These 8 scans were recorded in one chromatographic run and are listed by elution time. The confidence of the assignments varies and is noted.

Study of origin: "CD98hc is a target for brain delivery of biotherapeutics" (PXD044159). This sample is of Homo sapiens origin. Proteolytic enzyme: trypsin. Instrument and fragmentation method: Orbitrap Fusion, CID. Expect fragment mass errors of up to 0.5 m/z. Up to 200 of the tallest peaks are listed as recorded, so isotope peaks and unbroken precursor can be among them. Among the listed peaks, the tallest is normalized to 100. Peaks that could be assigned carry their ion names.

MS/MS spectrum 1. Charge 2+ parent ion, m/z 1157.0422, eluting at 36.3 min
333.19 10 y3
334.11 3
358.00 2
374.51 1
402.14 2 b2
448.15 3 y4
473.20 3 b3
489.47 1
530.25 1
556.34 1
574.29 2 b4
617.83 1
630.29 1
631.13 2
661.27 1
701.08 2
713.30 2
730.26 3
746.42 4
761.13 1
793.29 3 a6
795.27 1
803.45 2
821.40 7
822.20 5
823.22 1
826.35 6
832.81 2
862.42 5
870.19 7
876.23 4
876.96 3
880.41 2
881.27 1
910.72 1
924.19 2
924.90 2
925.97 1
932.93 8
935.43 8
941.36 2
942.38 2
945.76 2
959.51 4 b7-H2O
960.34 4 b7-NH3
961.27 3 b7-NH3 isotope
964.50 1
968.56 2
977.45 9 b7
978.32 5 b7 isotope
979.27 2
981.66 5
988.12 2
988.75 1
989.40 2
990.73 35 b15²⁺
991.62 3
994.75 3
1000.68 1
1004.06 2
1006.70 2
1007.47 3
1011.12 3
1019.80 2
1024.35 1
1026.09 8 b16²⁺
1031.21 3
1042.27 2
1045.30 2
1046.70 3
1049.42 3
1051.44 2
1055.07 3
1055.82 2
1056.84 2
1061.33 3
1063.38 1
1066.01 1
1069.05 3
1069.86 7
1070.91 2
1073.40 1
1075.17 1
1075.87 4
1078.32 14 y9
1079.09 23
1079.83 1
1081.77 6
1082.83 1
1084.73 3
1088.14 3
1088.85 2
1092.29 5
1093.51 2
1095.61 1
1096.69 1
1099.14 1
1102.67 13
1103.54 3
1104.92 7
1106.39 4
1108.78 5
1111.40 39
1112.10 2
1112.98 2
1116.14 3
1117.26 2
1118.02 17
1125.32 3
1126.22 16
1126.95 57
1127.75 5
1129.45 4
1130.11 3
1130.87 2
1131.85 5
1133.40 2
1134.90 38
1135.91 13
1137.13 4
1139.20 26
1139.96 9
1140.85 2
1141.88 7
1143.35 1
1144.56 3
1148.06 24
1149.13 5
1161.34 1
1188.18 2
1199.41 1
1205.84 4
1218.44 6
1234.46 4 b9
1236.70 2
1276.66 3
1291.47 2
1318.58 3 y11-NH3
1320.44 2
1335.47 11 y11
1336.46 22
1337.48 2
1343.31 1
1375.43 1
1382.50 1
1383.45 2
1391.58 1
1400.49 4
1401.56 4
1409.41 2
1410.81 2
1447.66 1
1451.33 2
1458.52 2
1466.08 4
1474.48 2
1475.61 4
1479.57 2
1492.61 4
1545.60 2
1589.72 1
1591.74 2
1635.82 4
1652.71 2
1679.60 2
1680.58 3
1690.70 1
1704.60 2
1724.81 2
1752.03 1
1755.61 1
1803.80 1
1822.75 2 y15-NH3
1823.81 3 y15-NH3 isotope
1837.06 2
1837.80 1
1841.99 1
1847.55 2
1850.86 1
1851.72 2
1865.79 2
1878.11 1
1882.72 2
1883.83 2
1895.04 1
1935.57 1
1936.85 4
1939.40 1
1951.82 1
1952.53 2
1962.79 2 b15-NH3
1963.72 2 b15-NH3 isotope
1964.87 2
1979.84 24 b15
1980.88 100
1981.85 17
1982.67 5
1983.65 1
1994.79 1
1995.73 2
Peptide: (tmt)-ATATSC(cam)RPC(cam)PC(cam)PYIDASR with an M+1 precursor, highly likely, 90%
PTMs: a TMT 6/10/11-plex tag on the N-terminus, carbamidomethylation on C6, carbamidomethylation on C9 and carbamidomethylation on C11; Molecular formula: C92[13C]4H155N28[15N]O31S3; Calculated monoisotopic mass: 2311.0710 Da; Cleavages seen: 8 of 17; Species: Homo sapiens

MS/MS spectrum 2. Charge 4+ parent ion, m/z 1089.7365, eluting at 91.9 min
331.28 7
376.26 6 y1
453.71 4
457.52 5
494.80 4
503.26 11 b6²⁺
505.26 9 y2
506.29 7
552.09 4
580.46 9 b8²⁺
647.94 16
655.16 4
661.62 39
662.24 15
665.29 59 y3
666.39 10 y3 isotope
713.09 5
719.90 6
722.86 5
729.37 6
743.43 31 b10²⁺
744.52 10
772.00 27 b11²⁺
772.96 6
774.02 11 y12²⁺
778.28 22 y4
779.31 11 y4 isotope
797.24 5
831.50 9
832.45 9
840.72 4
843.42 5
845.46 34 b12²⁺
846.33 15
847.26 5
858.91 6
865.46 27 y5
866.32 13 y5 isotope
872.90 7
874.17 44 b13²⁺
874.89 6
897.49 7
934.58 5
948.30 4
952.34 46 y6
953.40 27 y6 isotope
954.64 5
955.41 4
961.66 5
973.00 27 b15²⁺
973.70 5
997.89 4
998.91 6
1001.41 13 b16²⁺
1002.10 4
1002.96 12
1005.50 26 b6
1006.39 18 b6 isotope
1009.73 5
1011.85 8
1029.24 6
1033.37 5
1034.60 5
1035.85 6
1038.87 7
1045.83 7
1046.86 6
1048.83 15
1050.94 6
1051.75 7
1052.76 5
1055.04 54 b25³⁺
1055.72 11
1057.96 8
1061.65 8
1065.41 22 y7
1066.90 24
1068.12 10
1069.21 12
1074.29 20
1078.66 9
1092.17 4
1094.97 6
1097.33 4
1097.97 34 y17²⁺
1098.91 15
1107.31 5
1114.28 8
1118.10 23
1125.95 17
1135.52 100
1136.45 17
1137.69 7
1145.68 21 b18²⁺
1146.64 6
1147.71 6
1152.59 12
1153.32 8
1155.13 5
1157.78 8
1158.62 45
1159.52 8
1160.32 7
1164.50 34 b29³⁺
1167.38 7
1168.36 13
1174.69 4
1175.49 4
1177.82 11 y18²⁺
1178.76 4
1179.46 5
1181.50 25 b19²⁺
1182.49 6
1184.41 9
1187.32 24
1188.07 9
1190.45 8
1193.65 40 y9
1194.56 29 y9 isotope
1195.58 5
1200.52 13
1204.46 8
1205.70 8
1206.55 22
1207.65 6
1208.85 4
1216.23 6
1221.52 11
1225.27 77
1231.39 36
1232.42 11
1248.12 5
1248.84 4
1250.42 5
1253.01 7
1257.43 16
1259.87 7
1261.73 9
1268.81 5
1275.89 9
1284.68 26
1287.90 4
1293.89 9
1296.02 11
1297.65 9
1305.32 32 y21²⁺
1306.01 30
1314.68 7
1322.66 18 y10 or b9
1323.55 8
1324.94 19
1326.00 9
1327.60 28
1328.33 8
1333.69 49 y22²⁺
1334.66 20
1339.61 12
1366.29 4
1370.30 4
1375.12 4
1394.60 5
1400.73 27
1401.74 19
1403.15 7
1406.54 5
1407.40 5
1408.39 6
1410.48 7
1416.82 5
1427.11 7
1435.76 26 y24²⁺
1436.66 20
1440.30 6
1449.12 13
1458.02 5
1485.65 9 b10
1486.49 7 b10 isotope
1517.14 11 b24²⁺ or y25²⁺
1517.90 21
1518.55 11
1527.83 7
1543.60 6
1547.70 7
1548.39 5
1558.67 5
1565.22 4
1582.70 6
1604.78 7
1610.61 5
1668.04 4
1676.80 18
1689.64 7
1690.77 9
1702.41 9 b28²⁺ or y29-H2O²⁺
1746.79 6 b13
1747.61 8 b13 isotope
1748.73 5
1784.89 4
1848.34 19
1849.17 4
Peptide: (tmt)-RC(cam)DLC(cam)APGYYGFGPTGC(cam)QAC(cam)QC(cam)SHEGALSSLC(cam)EK(tmt) with an M+1 precursor, about even, 50%; (tmt)-RC(cam)DLC(cam)APGYYGFGPTGC(cam)Q(deam)AC(cam)QC(cam)SHEGALSSLC(cam)EK(tmt), less likely, 30%; (tmt)-RC(cam)DLC(cam)APGYYGFGPTGC(cam)QAC(cam)Q(deam)C(cam)SHEGALSSLC(cam)EK(tmt), less likely, 5%
Species: Homo sapiens

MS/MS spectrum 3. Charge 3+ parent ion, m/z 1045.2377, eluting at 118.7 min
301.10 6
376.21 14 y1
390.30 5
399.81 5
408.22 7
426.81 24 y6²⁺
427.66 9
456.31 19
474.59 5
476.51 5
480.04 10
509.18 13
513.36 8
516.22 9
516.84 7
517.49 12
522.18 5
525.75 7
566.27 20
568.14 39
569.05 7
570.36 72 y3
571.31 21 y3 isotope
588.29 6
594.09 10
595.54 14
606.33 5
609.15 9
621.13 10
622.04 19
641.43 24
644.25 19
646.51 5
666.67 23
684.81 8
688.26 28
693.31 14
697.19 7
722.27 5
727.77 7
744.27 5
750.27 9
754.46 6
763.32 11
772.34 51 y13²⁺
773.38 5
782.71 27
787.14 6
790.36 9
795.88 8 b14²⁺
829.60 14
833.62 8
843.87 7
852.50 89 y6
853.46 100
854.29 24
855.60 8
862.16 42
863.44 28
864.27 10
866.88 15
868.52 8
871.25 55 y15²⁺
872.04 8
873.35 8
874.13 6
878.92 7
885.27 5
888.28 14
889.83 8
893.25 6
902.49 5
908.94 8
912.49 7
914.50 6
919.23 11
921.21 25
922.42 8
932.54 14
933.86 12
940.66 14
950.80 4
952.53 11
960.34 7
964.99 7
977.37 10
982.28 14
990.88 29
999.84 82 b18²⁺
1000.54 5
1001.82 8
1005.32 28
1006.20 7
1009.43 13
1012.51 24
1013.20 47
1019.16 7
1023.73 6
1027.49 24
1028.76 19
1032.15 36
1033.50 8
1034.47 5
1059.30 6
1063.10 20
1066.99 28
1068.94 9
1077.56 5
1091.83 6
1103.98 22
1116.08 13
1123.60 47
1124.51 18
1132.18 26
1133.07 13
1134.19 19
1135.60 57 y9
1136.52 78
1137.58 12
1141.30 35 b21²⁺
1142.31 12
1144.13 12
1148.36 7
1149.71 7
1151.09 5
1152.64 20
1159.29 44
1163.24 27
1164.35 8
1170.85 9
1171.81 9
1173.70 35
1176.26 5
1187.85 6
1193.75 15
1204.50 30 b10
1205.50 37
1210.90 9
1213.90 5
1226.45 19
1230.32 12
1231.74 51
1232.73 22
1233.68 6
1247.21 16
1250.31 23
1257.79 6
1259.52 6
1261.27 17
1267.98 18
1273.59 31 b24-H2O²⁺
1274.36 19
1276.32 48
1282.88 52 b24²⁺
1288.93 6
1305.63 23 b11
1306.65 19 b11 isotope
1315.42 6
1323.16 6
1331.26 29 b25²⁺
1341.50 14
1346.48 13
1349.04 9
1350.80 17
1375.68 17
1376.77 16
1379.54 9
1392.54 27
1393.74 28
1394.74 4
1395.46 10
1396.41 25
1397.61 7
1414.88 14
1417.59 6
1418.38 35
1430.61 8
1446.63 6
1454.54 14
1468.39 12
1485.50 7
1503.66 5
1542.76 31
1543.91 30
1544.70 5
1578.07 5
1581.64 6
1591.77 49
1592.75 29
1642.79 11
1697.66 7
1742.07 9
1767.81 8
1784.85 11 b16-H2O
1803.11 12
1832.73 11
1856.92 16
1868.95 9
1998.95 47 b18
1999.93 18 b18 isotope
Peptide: (tmt)-YDIPATAATATSPTPN(deam)PVPSVPANPPK(tmt), less likely, 35%; (tmt)-YDIPATAATATSPTPNPVPSVPANPPK(tmt) with an M+1 precursor, less likely, 5%
Deamidation and a 13C precursor both add about 1 Da.

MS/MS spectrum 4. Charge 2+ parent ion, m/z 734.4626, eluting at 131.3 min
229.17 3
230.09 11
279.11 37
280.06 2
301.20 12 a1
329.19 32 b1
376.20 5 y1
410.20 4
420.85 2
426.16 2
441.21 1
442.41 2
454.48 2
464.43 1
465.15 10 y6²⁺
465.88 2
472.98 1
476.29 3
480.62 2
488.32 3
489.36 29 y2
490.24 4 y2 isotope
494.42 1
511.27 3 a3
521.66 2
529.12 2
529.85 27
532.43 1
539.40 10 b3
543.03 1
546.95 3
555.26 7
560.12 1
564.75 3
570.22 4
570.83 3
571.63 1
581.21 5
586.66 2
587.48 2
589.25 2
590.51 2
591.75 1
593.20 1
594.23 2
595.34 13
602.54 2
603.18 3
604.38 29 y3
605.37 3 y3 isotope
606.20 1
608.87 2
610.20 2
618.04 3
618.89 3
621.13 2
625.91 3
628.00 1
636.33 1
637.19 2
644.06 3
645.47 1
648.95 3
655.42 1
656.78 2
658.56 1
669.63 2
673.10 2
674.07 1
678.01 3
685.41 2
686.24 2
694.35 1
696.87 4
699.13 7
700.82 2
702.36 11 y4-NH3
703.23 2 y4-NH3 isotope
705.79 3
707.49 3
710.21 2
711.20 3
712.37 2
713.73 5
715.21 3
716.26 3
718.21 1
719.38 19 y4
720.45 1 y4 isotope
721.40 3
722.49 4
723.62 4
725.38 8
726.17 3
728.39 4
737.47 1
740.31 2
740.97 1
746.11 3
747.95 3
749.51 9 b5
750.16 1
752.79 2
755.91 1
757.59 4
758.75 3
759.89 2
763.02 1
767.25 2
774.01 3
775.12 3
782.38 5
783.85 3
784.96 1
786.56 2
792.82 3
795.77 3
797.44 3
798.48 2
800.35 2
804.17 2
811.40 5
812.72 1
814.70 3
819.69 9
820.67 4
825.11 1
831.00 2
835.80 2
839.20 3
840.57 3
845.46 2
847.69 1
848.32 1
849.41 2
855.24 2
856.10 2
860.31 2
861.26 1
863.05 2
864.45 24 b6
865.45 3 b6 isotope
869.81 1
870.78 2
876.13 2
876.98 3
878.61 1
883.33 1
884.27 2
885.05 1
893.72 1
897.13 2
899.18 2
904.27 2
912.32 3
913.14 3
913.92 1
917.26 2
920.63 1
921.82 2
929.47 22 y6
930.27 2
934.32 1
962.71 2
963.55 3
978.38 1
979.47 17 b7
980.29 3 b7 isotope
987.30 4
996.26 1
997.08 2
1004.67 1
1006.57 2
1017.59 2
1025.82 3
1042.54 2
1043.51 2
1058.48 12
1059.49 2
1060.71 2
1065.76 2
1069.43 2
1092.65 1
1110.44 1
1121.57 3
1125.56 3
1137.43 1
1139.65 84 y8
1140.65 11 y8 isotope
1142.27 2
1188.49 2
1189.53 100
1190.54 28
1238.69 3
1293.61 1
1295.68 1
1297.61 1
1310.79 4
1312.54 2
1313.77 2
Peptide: (tmt)-VPLPIN(deam)DLK(tmt), almost certain, 99%
PTMs: a TMT 6/10/11-plex tag on the N-terminus, deamidation on N6 and a TMT 6/10/11-plex tag on K9; Molecular formula: C63[13C]8H120N12[15N]2O18; Calculated monoisotopic mass: 1466.9114 Da; Cleavages seen: 6 of 8; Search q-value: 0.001; Species: Homo sapiens

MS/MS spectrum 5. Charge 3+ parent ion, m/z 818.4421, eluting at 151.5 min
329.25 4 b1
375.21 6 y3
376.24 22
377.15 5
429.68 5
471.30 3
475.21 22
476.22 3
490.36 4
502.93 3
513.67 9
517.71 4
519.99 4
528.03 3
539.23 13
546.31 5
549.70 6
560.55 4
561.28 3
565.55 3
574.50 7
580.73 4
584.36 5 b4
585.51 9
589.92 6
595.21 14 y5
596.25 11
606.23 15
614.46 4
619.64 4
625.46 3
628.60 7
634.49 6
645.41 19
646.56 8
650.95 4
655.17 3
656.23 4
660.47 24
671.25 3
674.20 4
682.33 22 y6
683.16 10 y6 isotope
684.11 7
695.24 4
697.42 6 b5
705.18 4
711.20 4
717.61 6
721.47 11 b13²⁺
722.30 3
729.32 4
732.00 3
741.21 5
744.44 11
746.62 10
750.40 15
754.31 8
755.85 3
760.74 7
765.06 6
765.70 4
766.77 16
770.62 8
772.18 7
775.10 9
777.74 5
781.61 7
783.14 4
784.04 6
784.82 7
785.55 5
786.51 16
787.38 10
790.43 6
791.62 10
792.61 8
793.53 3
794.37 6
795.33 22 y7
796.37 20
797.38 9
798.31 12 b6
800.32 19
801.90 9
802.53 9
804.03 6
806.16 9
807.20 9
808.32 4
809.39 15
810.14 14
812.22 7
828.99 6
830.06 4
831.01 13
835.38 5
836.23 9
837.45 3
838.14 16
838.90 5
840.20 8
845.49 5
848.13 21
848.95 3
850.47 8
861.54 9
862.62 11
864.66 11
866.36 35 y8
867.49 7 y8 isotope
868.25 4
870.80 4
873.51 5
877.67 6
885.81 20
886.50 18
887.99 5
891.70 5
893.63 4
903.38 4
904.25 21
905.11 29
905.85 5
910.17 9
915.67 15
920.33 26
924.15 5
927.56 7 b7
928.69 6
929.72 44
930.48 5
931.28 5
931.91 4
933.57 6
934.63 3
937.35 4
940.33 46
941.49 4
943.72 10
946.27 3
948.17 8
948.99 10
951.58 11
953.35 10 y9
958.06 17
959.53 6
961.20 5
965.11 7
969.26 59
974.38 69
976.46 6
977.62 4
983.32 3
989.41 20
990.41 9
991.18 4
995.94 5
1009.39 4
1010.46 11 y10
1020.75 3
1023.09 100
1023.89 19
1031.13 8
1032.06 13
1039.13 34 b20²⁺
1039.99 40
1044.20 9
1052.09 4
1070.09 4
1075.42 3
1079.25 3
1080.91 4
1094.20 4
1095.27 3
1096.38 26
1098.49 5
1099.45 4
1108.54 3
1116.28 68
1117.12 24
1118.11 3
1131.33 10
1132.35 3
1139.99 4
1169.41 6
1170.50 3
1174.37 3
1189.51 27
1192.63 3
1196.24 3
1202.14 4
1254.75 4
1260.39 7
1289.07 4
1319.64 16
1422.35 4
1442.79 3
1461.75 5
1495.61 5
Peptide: (tmt)-VPSALTEVAASGEGSAISGYLSR with an M+2 precursor, highly likely, 90%
PTMs: a TMT 6/10/11-plex tag on the N-terminus; Molecular formula: C103[13C]4H176N27[15N]O37; Calculated monoisotopic mass: 2450.2856 Da; Cleavages seen: 12 of 22; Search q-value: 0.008; Species: Homo sapiens

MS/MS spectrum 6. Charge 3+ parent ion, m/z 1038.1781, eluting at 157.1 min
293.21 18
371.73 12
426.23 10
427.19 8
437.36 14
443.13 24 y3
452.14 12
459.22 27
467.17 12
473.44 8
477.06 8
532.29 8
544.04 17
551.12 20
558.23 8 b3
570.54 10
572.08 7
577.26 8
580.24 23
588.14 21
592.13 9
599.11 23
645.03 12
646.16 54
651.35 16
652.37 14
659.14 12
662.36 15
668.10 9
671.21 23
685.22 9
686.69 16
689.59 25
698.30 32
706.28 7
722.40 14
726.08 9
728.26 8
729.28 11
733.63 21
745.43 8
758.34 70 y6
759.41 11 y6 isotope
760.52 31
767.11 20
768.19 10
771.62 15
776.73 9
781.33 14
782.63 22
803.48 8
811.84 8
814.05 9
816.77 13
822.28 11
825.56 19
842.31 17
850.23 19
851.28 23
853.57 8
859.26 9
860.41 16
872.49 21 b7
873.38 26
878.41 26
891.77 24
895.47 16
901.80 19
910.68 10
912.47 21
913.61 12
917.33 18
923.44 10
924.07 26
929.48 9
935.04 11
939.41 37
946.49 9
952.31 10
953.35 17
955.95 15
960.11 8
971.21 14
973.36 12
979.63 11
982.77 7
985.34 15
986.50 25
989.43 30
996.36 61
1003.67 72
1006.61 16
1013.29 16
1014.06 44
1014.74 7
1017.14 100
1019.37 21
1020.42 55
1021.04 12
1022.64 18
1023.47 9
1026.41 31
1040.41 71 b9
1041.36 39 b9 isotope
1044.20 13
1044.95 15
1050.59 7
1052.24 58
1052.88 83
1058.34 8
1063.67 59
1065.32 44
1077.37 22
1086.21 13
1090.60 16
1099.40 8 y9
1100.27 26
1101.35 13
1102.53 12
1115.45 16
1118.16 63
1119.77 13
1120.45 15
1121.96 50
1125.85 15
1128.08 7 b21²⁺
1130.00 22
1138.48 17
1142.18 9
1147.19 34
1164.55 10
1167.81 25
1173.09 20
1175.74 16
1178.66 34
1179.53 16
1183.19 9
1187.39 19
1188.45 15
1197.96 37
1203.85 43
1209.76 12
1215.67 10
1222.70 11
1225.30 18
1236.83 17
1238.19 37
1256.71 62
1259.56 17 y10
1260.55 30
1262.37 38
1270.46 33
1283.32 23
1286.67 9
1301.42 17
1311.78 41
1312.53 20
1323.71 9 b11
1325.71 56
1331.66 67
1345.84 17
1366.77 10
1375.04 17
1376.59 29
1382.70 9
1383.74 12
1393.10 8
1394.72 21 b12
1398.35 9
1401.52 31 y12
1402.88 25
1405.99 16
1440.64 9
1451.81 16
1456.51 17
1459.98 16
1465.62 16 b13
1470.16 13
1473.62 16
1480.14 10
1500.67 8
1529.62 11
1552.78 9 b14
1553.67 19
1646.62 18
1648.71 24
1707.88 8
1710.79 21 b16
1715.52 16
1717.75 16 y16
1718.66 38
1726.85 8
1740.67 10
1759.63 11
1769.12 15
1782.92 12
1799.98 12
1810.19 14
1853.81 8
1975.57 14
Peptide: (tmt)-AQEADAGPAPWAASSAAAC(cam)ELVLTTMHR with an M+1 precursor, less likely, 35%

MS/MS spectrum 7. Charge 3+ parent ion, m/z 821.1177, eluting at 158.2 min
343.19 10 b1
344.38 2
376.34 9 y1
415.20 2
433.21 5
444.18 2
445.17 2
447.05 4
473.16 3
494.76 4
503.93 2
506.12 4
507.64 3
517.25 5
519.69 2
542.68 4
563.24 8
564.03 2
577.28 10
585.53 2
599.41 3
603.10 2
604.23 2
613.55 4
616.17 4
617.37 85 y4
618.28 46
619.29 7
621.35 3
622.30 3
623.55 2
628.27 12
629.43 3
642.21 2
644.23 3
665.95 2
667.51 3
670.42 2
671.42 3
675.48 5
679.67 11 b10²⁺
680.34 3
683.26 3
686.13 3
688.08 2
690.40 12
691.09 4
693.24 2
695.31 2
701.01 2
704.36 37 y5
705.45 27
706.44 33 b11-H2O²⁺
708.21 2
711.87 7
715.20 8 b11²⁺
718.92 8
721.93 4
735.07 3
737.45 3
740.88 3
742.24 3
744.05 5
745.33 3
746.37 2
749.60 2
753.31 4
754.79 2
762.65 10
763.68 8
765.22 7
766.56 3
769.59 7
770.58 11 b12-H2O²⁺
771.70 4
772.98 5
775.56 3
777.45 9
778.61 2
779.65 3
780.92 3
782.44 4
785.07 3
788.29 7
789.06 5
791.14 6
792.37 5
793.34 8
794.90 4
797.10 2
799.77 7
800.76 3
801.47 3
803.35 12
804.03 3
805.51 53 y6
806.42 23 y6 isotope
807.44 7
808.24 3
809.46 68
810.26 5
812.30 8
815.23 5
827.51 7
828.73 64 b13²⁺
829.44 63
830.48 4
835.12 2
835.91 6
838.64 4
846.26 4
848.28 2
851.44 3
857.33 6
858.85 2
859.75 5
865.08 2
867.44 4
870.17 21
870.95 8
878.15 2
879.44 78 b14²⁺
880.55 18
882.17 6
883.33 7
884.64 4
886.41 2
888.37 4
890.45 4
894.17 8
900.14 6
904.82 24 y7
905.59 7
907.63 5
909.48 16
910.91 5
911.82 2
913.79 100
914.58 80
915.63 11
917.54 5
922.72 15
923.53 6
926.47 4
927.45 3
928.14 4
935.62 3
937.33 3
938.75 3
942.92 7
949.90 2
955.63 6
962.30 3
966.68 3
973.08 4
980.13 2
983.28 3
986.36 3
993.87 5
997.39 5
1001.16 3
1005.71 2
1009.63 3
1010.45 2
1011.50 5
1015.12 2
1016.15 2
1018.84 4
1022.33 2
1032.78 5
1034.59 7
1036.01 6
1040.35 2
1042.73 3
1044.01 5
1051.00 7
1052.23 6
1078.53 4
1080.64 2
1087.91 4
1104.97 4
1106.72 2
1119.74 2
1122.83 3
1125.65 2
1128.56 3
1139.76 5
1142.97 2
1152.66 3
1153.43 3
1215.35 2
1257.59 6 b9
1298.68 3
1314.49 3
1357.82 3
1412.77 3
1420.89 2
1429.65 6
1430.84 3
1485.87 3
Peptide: (tmt)-IPEISIQ(deam)DMTAQVTSPSGK(tmt), more likely than not, 65%; (tmt)-IPEISIQDMTAQVTSPSGK(tmt) with an M+1 precursor, less likely, 10%

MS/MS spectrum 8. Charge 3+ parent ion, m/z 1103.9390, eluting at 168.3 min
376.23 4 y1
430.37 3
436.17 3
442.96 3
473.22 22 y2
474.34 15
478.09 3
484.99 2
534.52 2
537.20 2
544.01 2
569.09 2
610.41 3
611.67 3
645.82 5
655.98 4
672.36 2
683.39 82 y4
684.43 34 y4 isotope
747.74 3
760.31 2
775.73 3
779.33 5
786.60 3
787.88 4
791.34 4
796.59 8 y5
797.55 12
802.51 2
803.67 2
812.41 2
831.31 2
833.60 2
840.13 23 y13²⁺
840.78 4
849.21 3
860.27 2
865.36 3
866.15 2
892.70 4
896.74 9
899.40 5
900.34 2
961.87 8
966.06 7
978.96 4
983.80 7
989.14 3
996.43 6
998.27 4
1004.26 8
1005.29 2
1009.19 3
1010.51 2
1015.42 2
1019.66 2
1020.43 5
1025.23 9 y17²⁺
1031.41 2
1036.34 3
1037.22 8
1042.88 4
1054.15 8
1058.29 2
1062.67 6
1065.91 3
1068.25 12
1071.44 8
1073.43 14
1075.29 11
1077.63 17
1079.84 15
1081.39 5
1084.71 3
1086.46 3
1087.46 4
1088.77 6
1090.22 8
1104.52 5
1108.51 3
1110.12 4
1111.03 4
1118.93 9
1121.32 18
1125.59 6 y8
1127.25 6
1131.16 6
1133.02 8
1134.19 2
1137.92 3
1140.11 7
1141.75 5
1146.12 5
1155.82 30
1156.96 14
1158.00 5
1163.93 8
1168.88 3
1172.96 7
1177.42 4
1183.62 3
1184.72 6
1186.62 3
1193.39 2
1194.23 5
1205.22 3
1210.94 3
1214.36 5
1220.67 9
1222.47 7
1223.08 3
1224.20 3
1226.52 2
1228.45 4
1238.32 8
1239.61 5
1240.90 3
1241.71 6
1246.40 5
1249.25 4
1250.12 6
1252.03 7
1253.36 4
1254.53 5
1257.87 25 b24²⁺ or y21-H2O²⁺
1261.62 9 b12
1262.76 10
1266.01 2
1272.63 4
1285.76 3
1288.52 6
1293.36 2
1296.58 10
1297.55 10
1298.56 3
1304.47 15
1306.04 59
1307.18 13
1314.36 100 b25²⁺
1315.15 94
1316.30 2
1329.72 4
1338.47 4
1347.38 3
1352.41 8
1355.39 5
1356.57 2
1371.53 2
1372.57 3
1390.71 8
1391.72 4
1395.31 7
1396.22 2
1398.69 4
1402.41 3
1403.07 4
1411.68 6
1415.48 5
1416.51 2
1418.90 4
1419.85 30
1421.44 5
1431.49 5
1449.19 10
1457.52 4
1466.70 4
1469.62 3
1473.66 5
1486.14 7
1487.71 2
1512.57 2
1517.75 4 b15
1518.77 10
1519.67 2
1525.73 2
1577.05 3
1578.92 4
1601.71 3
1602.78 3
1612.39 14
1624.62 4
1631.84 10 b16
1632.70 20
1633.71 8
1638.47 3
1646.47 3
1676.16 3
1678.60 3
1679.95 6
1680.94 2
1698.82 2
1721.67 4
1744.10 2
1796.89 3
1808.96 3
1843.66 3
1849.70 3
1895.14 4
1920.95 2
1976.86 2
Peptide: HGLANLTAELLQQGANPNLQTEEALPLPK(tmt), almost certain, 98%
PTMs: a TMT 6/10/11-plex tag on K29; Molecular formula: C143[13C]4H242N39[15N]O46; Calculated monoisotopic mass: 3308.7931 Da; Cleavages seen: 8 of 28; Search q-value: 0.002; Species: Homo sapiens